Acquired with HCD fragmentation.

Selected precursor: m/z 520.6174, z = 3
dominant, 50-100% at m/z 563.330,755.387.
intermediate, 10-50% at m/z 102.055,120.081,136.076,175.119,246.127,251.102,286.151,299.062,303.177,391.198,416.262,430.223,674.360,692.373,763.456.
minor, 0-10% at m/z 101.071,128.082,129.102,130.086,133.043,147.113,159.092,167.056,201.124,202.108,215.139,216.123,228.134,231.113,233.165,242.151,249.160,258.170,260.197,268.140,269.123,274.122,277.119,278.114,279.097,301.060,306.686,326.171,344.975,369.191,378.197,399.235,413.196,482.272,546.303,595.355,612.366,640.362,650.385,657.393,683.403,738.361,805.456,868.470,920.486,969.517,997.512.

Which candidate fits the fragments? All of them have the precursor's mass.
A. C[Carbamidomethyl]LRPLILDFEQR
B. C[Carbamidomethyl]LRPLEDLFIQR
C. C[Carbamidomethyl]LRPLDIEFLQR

Option C, C[Carbamidomethyl]LRPLDIEFLQR.

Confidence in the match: confident, 99%
Annotated peaks: 101.071 (imm Q); 102.055 (imm E); 120.081 (imm F); 133.043 (a1); 175.119 (y1); 242.151 (internal-LQ); 246.127 (a2); 274.122 (b2); 277.119 (internal-EF); 286.151 (y2-NH3); 303.177 (y2); 326.171 (internal-PLD); 369.191 (b6-H2O++); 378.197 (b6++); 399.235 (y3-NH3); 413.196 (b3-NH3); 416.262 (y3); 430.223 (b3); 482.272 (internal-RPLD); 546.303 (y4-NH3); 563.330 (y4); 612.366 (a5); 640.362 (b5); 674.360 (y5-H2O); 692.373 (y5); 738.361 (b6-NH3); 755.387 (b6); 805.456 (y6); 868.470 (b7); 920.486 (y7); 969.517 (a8); 997.512 (b8)